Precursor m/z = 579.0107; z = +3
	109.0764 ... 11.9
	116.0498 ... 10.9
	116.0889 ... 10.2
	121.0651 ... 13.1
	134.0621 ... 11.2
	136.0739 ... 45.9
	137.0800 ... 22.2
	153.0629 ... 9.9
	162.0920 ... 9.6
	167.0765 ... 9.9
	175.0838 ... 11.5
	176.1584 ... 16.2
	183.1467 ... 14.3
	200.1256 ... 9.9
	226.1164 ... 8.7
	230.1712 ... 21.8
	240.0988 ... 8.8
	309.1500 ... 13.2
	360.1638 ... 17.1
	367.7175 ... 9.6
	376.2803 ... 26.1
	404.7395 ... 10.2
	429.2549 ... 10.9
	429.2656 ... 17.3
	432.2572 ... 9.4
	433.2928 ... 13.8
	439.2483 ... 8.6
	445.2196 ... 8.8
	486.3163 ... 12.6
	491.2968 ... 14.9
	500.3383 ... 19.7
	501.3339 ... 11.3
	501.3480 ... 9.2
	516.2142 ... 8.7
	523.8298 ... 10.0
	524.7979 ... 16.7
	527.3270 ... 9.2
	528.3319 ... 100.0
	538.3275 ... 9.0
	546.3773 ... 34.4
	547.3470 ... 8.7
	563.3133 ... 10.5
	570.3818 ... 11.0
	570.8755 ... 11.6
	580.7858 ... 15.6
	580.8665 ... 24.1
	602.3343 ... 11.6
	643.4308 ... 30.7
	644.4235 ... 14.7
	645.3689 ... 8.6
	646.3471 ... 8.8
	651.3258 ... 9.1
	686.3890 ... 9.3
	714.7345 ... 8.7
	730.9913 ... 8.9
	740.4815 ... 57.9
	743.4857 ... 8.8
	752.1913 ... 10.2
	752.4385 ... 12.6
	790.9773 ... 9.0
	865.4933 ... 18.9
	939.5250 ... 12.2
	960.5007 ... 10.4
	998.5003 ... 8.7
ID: (+229.16)-AAGVPQQNPPLGK(+229.16)
Probability: 99%
Competing matches: none
Modifications: a TMT 6/10/11-plex tag on the N-terminus and a TMT 6/10/11-plex tag on K13
Chemical formula: C72[13C]8H133N19[15N]2O21
Theoretical neutral mass: 1734.0194 Da
Explained intensity: 33%
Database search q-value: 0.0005
Source protein: Small ribosomal subunit protein uS2c (rps2, A0A2K9YRY2)
Precursor neutral mass: 1734.010 Da
Residues the ladder does not order: A1-G3, P5-N8
Annotation:
	109.0764 ... 11.9 = ?
	116.0498 ... 10.9 = ?
	116.0889 ... 10.2 = ?
	121.0651 ... 13.1 = ?
	134.0621 ... 11.2 = ?
	136.0739 ... 45.9 = ?
	137.0800 ... 22.2 = ?
	153.0629 ... 9.9 = ?
	162.0920 ... 9.6 = ?
	167.0765 ... 9.9 = ?
	175.0838 ... 11.5 = ?
	176.1584 ... 16.2 = ?
	183.1467 ... 14.3 = ?
	200.1256 ... 9.9 = ?
	226.1164 ... 8.7 = ?
	230.1712 ... 21.8 = intact tag
	240.0988 ... 8.8 = ?
	309.1500 ... 13.2 = ?
	360.1638 ... 17.1 = ?
	367.7175 ... 9.6 = ?
	376.2803 ... 26.1 = y1
	404.7395 ... 10.2 = ?
	429.2549 ... 10.9 = ?
	429.2656 ... 17.3 = b3
	432.2572 ... 9.4 = ?
	433.2928 ... 13.8 = y2
	439.2483 ... 8.6 = ?
	445.2196 ... 8.8 = ?
	486.3163 ... 12.6 = ?
	491.2968 ... 14.9 = ?
	500.3383 ... 19.7 = a4
	501.3339 ... 11.3 = ?
	501.3480 ... 9.2 = ?
	516.2142 ... 8.7 = ?
	523.8298 ... 10.0 = ?
	524.7979 ... 16.7 = ?
	527.3270 ... 9.2 = ?
	528.3319 ... 100.0 = b4
	538.3275 ... 9.0 = ?
	546.3773 ... 34.4 = y3
	547.3470 ... 8.7 = ?
	563.3133 ... 10.5 = ?
	570.3818 ... 11.0 = ?
	570.8755 ... 11.6 = ?
	580.7858 ... 15.6 = ?
	580.8665 ... 24.1 = ?
	602.3343 ... 11.6 = ?
	643.4308 ... 30.7 = y4
	644.4235 ... 14.7 = ?
	645.3689 ... 8.6 = y10-NH3(2+)
	646.3471 ... 8.8 = ?
	651.3258 ... 9.1 = ?
	686.3890 ... 9.3 = ?
	714.7345 ... 8.7 = ?
	730.9913 ... 8.9 = ?
	740.4815 ... 57.9 = y5
	743.4857 ... 8.8 = ?
	752.1913 ... 10.2 = ?
	752.4385 ... 12.6 = ?
	790.9773 ... 9.0 = ?
	865.4933 ... 18.9 = ?
	939.5250 ... 12.2 = ?
	960.5007 ... 10.4 = ?
	998.5003 ... 8.7 = ?

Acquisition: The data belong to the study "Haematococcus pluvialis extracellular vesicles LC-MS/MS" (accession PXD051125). Digestion protease: trypsin.